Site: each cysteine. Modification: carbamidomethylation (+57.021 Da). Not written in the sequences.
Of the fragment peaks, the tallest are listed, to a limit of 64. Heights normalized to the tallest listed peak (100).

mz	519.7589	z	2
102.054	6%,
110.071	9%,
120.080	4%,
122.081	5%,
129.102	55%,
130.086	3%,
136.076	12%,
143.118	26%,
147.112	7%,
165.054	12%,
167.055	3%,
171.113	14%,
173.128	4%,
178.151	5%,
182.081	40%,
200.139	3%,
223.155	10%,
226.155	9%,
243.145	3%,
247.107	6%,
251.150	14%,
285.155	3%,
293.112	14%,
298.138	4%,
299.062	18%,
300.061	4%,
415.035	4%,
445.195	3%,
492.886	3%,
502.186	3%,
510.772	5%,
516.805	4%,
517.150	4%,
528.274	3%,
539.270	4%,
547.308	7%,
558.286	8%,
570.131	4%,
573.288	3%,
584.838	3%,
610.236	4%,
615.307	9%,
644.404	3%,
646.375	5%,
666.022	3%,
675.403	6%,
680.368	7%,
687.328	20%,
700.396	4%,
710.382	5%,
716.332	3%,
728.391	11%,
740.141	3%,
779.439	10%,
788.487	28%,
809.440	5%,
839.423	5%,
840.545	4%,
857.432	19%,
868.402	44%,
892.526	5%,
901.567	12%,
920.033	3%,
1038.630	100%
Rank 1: AVNKDSLEY
Reliability: almost certain, 99%
PTMs: none | Elemental formula: C45H71N11O17 | Theoretical neutral mass: 1037.5029 Da | Matched intensity: 32% | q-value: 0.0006
Peak identities: Imm-E (102.054), Imm-Y (136.076), a2 (143.118), b2 (171.113), y1 (182.081), b3 (285.155), y2-H2O (293.112), int. DSLE (445.195), b5 (528.274), b6 (615.307), a7 (700.396), b7-H2O (710.382), b7 (728.391), b8-H2O (839.423), b8 (857.432), y7 (868.402)

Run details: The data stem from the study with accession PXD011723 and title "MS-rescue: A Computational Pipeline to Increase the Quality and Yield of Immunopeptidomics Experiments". The sample analysed here came from Homo sapiens. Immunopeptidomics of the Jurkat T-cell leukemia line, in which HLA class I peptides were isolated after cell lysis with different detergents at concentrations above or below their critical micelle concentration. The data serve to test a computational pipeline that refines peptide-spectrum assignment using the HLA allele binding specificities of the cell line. The peptides were measured without protease digestion. Instrument for these spectra: Orbitrap Fusion Lumos.